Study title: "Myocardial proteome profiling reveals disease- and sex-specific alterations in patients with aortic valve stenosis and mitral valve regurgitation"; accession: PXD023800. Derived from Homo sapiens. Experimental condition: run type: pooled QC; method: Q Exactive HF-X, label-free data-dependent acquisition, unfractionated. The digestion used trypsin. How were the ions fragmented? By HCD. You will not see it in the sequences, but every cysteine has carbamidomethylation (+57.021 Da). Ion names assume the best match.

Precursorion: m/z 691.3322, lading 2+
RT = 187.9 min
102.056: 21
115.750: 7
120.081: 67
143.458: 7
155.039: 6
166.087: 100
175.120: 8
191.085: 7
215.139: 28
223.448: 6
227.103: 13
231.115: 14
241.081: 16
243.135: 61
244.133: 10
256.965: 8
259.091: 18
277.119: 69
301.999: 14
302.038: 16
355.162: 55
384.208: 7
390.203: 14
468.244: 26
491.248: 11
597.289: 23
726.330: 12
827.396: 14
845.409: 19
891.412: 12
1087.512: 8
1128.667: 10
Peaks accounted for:
166.09	y1 +F
891.41	y7
243.14	b2 +IE
390.20	b3 +F
491.25	b4 +T
845.41	b7 +PEQ
277.12	y2-H2O
827.40	b7-H2O
215.14	a2
227.10	internal PE
241.08	internal EE-H2O
259.09	internal EE
355.16	internal PEQ
468.24	internal PEQI
597.29	internal PEQIE
726.33	internal PEQIEE
102.06	imm(E)
120.08	imm(F)
Candidate sequences:
#1 IEFTPEQIEEF (99%)
Modifications: none; Calculated monoisotopic mass: 1380.6449 Da; Matched intensity: 82%; Bond coverage: 5 of 10; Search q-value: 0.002; Source protein: Myosin light chain 3 (MYL3, P08590); Cleavage: one end was not made by the enzyme; Order taken from the database: I1-E2, P5-Q7, I8-E10